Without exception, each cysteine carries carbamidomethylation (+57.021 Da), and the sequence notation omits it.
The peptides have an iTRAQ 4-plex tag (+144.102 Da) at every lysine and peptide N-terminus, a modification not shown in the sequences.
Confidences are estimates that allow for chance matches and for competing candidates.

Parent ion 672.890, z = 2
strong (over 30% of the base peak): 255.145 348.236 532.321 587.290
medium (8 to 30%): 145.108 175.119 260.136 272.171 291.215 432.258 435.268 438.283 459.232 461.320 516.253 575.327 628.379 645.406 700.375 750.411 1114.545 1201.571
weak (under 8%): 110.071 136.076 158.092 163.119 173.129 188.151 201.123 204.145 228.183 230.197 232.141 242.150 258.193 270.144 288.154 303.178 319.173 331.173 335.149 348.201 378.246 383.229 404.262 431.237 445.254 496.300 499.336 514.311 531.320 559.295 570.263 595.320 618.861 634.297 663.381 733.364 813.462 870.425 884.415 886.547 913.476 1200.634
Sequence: DAQGALIPSGK (very high)
Mods: only the fixed ones | Calculated mass: 1343.7652 Da | Matched intensity: 57% | Backbone bonds with an ion: 10 of 10
Annotated peaks:
532.321,y4
587.290,b5
348.236,y2
700.375,b6
291.215,y1
145.108,intact tag
516.253,b4
260.136,b1
459.232,b3
435.268,y3
628.379,y5-NH3
645.406,y5
331.173,b2
559.295,a5
514.311,y4-H2O
232.141,a1
431.237,a3
813.462,b7
886.547,y8
242.150,int GAL
303.178,a2
570.263,b5-NH3

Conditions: This sample is of Mus musculus origin. Sample conditions: material: sperm; itraq mix: Cmtm4 knockout and wild type. The digest was prepared with trypsin. MS/MS acquired on Q Exactive.